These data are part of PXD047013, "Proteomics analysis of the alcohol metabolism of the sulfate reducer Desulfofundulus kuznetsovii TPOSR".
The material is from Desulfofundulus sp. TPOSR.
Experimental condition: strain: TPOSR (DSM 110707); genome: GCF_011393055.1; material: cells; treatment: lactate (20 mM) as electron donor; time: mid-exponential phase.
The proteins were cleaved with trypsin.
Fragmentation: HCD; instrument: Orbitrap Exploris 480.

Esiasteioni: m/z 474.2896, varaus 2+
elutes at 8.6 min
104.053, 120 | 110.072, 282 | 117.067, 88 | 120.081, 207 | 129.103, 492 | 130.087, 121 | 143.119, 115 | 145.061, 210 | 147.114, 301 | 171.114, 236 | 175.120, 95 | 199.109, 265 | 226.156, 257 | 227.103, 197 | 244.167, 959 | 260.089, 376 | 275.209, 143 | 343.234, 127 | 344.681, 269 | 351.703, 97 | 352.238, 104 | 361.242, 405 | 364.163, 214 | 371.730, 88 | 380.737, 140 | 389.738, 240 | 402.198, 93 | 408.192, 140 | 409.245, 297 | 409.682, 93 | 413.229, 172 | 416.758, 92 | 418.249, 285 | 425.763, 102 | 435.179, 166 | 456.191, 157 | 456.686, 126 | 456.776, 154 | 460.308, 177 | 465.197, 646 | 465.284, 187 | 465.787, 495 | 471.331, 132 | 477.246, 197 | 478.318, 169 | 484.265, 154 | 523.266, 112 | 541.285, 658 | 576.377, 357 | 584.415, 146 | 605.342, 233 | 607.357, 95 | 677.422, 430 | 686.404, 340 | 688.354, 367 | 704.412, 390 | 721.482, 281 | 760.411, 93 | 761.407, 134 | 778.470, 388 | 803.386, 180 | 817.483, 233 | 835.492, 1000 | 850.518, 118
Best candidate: PEHLKVPK (0.99)
Calculated mass: 946.5600 Da; Precursor mass error: +4.9 ppm; Bond coverage: 7 of 7; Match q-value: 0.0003; Measured neutral mass: 946.565 Da; Order not shown by the fragments: none
Marked peaks:
- H immonium, 110.072
- y1-18, 129.103
- y1-17, 130.087
- y1, 147.114
- a2, 199.109
- y2-18, 226.156
- b2, 227.103
- y2, 244.167
- y3, 343.234
- y6(2+), 361.242
- b3, 364.163
- y7-18(2+), 416.758
- y7(2+), 425.763
- p-18(2+), 465.284
- y4, 471.331
- b4, 477.246
- internal HLKV, 478.318
- y5, 584.415
- b5, 605.342
- b6-18, 686.404
- b6, 704.412
- y6, 721.482
- y7, 850.518